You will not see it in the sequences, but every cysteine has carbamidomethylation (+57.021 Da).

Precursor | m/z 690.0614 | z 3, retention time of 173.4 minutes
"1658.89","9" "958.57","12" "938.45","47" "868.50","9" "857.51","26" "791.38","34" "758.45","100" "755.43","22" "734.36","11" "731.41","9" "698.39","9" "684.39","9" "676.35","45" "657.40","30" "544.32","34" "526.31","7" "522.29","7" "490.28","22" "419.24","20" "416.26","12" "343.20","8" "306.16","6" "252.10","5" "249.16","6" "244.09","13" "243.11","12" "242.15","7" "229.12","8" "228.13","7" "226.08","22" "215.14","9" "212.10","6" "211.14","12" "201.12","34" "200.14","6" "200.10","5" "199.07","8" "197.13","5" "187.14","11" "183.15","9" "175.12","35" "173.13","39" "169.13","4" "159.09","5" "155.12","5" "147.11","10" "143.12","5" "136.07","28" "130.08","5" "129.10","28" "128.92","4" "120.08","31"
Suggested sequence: KVDDLIALGGQTVTLQAAVR (99%)
Bond coverage: 11 of 19
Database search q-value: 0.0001
Protein match: Titin (TTN, Q8WZ42)
Position in protein: 4856-4875
Neutral mass: 2067.162 Da
Annotated peaks: {"y1": 175.12, "b2-NH3": 211.14, "int LGG": 228.13, "int ALG": 242.15, "int GGQ": 243.11, "b3": 343.20, "y4": 416.26, "y5": 544.32, "y6": 657.40, "b6": 684.39, "b7": 755.43, "y7": 758.45, "y8": 857.51, "b8": 868.50, "y9": 958.57}

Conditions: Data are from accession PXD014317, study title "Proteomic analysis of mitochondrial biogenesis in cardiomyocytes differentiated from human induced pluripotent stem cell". The study covers Homo sapiens and Mus musculus. The sample: material: iPSC-derived cardiomyocytes; time: day 40 of differentiation; extract: mitochondria-enriched protein extract. Proteins were cut into peptides with trypsin. For these measurements the instrument was Q Exactive.